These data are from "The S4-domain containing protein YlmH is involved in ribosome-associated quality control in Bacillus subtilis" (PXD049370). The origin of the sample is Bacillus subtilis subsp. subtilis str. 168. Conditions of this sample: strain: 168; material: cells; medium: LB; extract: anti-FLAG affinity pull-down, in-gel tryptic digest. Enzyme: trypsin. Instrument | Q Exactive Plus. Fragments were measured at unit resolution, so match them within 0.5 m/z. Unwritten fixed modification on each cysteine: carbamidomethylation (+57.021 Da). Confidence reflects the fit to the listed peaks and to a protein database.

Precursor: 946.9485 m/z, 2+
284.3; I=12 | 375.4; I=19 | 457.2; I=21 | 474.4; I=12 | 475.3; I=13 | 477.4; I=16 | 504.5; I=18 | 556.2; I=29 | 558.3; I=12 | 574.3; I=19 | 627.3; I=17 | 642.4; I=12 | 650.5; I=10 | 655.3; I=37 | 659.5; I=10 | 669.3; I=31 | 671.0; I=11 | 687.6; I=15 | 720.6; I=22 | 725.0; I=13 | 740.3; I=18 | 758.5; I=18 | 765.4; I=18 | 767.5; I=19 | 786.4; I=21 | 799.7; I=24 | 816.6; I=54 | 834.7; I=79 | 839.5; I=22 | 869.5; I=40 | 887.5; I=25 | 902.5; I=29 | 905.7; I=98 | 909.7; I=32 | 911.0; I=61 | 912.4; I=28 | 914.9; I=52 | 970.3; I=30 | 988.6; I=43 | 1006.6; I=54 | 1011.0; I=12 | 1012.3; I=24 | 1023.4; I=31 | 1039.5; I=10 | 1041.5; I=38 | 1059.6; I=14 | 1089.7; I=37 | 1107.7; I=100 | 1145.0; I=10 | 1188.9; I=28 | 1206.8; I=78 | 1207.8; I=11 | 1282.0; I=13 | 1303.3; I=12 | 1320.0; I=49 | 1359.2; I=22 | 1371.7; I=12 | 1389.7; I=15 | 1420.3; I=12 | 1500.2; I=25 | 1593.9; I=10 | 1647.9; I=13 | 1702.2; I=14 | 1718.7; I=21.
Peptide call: [Acetyl]-GM[Oxidation]DIVIVTTANTDEEAR
Estimated confidence: likely, 80%
Neutral mass: 1891.882 Da
Assignments: y3 (375.4), y4 (504.5), y6 (720.6), y7 (834.7), y8 (905.7), y9 (1006.6), y10 (1107.7), y11 (1206.8), y12 (1320.0), b4 (475.3), b5 (574.3), b6 (687.6), b7 (786.4), b9 (988.6), b10 (1059.6), b13 (1389.7), b15 (1647.9), b16 (1718.7), y7-H2O (816.6), b4-H2O (457.2), a6 (659.5), a7 (758.5), b8 or y8-H2O (887.5), y11 isotope (1207.8)